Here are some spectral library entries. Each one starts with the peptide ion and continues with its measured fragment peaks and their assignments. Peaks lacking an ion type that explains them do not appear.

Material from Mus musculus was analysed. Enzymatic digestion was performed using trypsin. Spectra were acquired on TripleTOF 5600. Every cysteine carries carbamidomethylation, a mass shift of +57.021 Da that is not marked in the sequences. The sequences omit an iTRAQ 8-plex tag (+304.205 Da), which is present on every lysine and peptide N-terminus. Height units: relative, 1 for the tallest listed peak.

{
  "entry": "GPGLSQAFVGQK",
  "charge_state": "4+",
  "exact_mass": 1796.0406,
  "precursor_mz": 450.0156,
  "data": {"101.071": [0.05, "Imm-Q"], "287.135": [0.13, "SQA internal"], "305.211": [0.22, "cleaved tag"], "347.172": [0.05, "QAF internal"], "362.233": [1.00, "b1"], "488.311": [0.09, "a3"], "516.304": [1.00, "b3"], "561.363": [0.10, "y2-H2O"], "601.397": [0.11, "a4"], "619.365": [0.08, "y3-NH3"], "629.390": [0.31, "b4"], "636.395": [0.29, "y3"], "698.407": [0.15, "b5-H2O"], "716.421": [0.11, "b5"], "735.463": [0.06, "y4"], "826.464": [0.12, "b6-H2O"], "897.513": [0.05, "b7-H2O"], "915.523": [0.17, "b7"]}
}
Conf.: high, 99%

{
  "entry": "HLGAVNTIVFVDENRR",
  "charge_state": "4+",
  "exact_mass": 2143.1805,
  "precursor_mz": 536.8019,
  "data": {"110.070": [1.00, "Imm-H"], "158.092": [0.11, "y1-NH3"], "175.116": [0.56, "y1"], "305.210": [0.25, "cleaved tag"], "311.168": [0.09, "NTI-H2O internal"], "329.180": [0.08, "NTI internal"], "342.212": [0.11, "b4++"], "414.274": [0.12, "a1"], "442.273": [0.66, "b1"], "445.258": [0.09, "y3"], "555.349": [0.09, "b2"], "556.297": [0.09, "y4-H2O"], "557.271": [0.11, "y4-NH3"], "574.314": [0.24, "y4"], "612.375": [0.28, "b3"], "672.306": [0.25, "y5-NH3"], "681.859": [0.08, "y11++"], "683.412": [0.16, "b4"], "771.372": [0.09, "y6-NH3"], "918.455": [0.20, "y7-NH3"], "935.475": [0.10, "y7"], "1017.504": [0.21, "y8-NH3"], "1034.531": [0.12, "y8"], "1589.827": [0.23, "y14"], "1702.923": [0.12, "y15"]}
}
Conf.: high, 99%

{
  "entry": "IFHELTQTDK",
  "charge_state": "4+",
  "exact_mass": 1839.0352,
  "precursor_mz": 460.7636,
  "data": {"110.070": [0.87, "Imm-H"], "189.085": [0.04, "TD-CO internal"], "215.137": [0.07, "LT internal"], "217.081": [0.05, "TD internal"], "239.113": [0.04, "HE-CO internal"], "249.097": [0.08, "HE-H2O internal"], "267.108": [0.11, "HE internal"], "305.210": [0.24, "cleaved tag"], "390.300": [0.07, "a1"], "414.173": [0.09, "FHE internal"], "418.292": [0.69, "b1"], "451.315": [0.54, "y1"], "527.258": [0.05, "FHEL internal"], "537.370": [0.16, "a2"], "565.363": [1.00, "b2"], "566.345": [0.23, "y2"], "667.388": [0.11, "y3"], "674.429": [0.07, "a3"], "702.419": [0.44, "b3"], "803.470": [0.10, "a4"], "831.457": [0.58, "b4"], "944.550": [0.23, "b5"], "1027.586": [0.24, "b6-H2O"], "1045.608": [0.07, "b6"], "1173.668": [0.06, "b7"]}
}
Conf.: high, 99%

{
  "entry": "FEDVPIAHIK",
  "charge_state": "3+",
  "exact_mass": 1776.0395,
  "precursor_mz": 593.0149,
  "data": {"110.072": [0.81, "Imm-H"], "305.211": [0.18, "cleaved tag"], "424.283": [0.07, "a1"], "451.313": [0.74, "y1"], "452.278": [0.11, "b1"], "564.389": [0.16, "y2"], "581.329": [0.15, "b2"], "607.322": [0.08, "b8++"], "696.348": [1.00, "b3"], "701.456": [0.14, "y3"], "772.477": [0.13, "y4"], "795.425": [0.42, "b4"], "1005.549": [0.11, "b6"], "1076.598": [0.11, "b7"]}
}
Conf.: high, 99%

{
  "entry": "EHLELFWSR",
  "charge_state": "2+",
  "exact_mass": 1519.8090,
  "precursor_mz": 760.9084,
  "data": {"110.072": [0.16, "Imm-H"], "112.088": [0.19, "Imm-R-NH3"], "175.118": [0.57, "y1"], "406.254": [0.17, "a1"], "407.223": [0.25, "b4++"], "434.260": [0.54, "b1"], "463.767": [0.24, "b5++"], "543.312": [0.18, "a2"], "571.312": [0.38, "b2"], "595.302": [0.36, "y4"], "656.408": [0.19, "a3"], "684.396": [0.30, "b3"], "708.385": [0.59, "y5"], "751.912": [0.24, "prec-H2O++"], "813.447": [0.38, "b4"], "837.434": [0.38, "y6"], "926.513": [0.32, "b5"], "950.515": [0.27, "y7"], "1087.564": [1.00, "y8"]}
}
Conf.: high, 99%

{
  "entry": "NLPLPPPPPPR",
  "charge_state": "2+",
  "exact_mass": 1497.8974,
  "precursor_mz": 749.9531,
  "data": {"175.122": [0.08, "y1"], "255.146": [0.11, "y2-NH3"], "305.213": [0.11, "cleaved tag"], "352.198": [0.09, "y3-NH3"], "391.251": [0.09, "a1"], "419.247": [1.00, "b1"], "449.247": [0.12, "y4-NH3"], "466.279": [0.14, "y4"], "504.339": [0.21, "a2"], "532.323": [0.18, "y10-NH3++"], "532.339": [0.32, "b2"], "546.301": [0.10, "y5-NH3"], "563.324": [0.20, "y5"], "629.393": [0.09, "b3"], "660.394": [0.22, "y6"], "714.479": [0.10, "a4"], "725.453": [0.06, "b4-NH3"], "740.405": [0.09, "y7-NH3"], "742.470": [0.17, "b4"], "757.431": [0.76, "y7"], "870.514": [0.11, "y8"], "967.562": [0.96, "y9"], "1080.642": [0.15, "y10"], "1498.897": [0.52, "prec"]}
}
Conf.: high, 99%